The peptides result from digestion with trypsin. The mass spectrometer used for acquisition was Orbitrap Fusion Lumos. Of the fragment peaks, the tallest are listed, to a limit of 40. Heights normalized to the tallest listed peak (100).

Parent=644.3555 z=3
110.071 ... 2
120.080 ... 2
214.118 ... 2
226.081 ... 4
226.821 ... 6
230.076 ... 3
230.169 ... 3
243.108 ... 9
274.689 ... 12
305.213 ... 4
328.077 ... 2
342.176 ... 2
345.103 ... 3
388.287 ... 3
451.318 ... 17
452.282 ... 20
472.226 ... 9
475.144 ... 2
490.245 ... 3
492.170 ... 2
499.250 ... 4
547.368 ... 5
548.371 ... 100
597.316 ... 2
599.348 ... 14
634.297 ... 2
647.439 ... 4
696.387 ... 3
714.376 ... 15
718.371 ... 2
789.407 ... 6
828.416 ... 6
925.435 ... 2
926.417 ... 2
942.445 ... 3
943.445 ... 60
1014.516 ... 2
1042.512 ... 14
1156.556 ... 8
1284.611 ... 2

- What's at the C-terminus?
  That is lysine (K).

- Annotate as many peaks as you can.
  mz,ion
120.08,imm(F)
214.12,int VN
230.08,int DN
243.11,int NQ
274.69,y2^2+
305.21,whole tag
342.18,int VNQ
345.10,int DND
451.32,y1
452.28,b1
492.17,int FDND
548.37,y2
599.35,b2
647.44,y3
714.38,b3
828.42,b4
925.44,b5-H2O
926.42,b5-NH3
943.45,b5
1014.52,a6
1042.51,b6
1156.56,b7
1284.61,b8

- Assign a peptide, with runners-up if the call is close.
  [TMTpro]-FFDNDVNQVPK[TMTpro], very strong, 99%